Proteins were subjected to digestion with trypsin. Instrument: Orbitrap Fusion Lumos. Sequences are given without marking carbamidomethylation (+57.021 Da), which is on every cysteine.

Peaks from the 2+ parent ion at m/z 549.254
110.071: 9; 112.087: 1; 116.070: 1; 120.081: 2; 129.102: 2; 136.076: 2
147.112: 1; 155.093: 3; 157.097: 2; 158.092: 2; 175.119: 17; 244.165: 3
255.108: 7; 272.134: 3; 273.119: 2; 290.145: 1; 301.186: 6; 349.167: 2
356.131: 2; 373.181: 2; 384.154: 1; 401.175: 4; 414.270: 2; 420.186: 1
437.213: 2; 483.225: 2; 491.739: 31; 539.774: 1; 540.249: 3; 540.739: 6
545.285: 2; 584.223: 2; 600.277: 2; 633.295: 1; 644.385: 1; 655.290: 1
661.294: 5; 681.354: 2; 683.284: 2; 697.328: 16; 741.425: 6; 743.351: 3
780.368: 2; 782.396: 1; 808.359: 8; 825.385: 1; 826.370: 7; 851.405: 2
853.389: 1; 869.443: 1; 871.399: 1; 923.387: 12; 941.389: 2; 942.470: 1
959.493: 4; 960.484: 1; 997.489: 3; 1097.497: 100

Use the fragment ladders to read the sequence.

For the precursor at m/z 549.254 in charge state 2+, the neutral mass is 1096.493 Da.

y ions in order from the C-terminus, measured from water plus a proton (19.018):
y1 175.119: +156.101 = R
y2 290.145: +115.026 = D
y3 437.213: +147.068 = F
y4 600.277: +163.064 = Y
y5 697.328: +97.051 = P
y6 826.370: +129.042 = E
From the last y ion to the intact peptide (MH+): 271.13 = tentatively D + R, order unknown

b-ion series, N-terminus onward, starting at 1.007 (a proton):
b2 272.134: +271.127 = tentatively D + R, order unknown
b3 401.175: +129.041 = E
b5 661.294: +260.119 = tentatively L/I + M(+15.99), or P + Y, order unknown
b6 808.359: +147.065 = F
b7 923.387: +115.028 = D
Going from the last b ion to the whole peptide (MH+ minus water): 156.10 = R

That gives [271.127 Da]EPYFDR; these steps do not settle the rest.

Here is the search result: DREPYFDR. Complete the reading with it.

- DR: calculated 271.128, observed 271.127
Peptide mass: 1096.494 Da (calculated).

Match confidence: 99%
Labelled peaks:
112.087  immonium R-NH3
120.081  immonium F
136.076  immonium Y
158.092  y1-NH3
175.119  y1
255.108  b2-NH3
272.134  b2
273.119  y2-NH3
290.145  y2
349.167  y5++
373.181  a3
384.154  b3-NH3
401.175  b3
420.186  y3-NH3
437.213  y3
483.225  y7-NH3++
491.739  y7++
540.249  precursor-H2O++
540.739  precursor-NH3++
600.277  y4
633.295  a5
661.294  b5
697.328  y5
780.368  a6
808.359  b6
826.370  y6
923.387  b7
1097.497  precursor